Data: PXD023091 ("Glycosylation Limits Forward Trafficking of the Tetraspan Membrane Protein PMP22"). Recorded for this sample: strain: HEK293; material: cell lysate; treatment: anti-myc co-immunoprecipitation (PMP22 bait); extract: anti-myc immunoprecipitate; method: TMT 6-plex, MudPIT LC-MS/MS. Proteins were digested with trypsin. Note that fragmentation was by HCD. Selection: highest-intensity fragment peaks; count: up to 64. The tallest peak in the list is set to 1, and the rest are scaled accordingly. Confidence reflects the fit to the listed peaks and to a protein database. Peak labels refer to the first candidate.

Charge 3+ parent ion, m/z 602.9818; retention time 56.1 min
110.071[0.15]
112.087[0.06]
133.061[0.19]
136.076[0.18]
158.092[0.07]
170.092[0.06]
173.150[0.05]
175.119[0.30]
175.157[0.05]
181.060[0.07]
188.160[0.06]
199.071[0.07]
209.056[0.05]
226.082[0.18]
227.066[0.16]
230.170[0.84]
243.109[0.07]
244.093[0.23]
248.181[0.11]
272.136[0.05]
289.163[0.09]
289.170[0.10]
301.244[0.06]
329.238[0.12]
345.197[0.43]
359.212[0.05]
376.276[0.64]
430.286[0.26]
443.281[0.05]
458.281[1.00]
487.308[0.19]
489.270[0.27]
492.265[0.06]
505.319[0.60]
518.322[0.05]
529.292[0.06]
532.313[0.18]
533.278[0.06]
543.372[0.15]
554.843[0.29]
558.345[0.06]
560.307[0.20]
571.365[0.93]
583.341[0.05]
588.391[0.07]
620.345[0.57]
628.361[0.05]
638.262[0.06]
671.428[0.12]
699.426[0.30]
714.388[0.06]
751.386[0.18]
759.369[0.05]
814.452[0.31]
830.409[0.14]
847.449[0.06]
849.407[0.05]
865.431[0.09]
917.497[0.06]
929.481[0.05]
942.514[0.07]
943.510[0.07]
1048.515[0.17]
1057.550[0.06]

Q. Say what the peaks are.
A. y1 +K(+229.16) = 376.276 | y2 +E = 505.319 | y3 +D = 620.345 | y4 +M = 751.386 | y5 +N = 865.431 | b1 +(+229.16)-D = 345.197 | b2 +L = 458.281 | b3 +I = 571.365 | b4 +Q = 699.426 | b5 +D = 814.452 | b6 +Q = 942.514 | y2-H2O = 487.308 | a2 = 430.286 | a3 = 543.372 | a4 = 671.428 | int. QN = 243.109 | int. QD = 244.093 | intact tag = 230.170 | b6 isotope = 943.510

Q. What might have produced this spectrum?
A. (+229.16)-DLIQDQNMDEK(+229.16) (prob. 99%)

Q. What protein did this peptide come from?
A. Pinin (PNN, Q9H307), residues 127 to 137.

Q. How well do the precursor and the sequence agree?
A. Calculation gives m/z 602.9818, hence an error of 0.0 ppm.

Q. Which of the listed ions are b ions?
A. b1, b2, b3, b4, b5 and b6.

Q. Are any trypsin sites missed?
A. Missed cleavages: none.